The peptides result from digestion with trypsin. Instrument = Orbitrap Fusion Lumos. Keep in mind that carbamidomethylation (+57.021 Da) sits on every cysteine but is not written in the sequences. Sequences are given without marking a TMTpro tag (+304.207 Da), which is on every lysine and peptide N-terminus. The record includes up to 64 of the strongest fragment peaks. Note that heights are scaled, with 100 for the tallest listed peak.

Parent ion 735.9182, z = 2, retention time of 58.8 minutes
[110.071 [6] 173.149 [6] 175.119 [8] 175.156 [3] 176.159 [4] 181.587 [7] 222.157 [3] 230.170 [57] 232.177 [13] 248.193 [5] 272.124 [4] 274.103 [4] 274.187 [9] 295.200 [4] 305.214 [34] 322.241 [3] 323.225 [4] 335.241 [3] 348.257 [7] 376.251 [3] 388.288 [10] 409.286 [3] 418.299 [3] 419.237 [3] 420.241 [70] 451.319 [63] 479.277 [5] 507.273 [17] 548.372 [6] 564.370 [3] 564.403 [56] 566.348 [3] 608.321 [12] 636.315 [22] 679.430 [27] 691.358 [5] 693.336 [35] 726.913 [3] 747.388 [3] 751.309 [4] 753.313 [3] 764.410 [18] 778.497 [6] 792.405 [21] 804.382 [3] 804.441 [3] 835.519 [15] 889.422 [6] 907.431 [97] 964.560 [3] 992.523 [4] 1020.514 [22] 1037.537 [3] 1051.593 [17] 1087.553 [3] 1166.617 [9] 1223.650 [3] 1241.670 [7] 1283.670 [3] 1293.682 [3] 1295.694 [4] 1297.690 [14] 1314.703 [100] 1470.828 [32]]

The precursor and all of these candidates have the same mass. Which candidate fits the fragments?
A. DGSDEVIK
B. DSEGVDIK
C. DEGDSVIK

Selected: B, DSEGVDIK.

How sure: 0.99
Assignments: int(GVD) 272.124, int(SEG) 274.103, tag ion 305.214, b_1 420.241, y_1 451.319, a_2 479.277, b_2 507.273, y_2 564.403, a_3 608.321, b_3 636.315, y_3 679.430, b_4 693.336, precursor-18(2+) 726.913, a_5 764.410, y_4 778.497, b_5 792.405, y_5 835.519, b_6-18 889.422, b_6 907.431, y_6 964.560, a_7 992.523, b_7 1020.514, y_7 1051.593, precursor 1470.828